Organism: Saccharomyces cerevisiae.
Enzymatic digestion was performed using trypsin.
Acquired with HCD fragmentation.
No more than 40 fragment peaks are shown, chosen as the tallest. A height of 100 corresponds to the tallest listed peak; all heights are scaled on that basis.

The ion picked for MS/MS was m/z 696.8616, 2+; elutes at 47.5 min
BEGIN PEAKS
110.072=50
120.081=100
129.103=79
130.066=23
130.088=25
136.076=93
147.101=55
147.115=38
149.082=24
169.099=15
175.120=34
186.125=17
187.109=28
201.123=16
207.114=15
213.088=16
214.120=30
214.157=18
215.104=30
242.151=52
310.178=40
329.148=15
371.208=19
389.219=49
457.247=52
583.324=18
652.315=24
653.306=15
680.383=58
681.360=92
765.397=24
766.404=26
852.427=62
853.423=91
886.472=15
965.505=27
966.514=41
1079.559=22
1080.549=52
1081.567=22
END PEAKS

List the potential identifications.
{"VDVNLSINEYAR": "99%"}

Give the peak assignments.
136.08 immonium Y, 175.12 y(1), 187.11 a(2), 215.10 b(2), 329.15 DVN internal, 652.32 y(5), 765.40 y(6), 852.43 y(7), 965.51 y(8), 966.51 b(9)-H2O, 1079.56 y(9)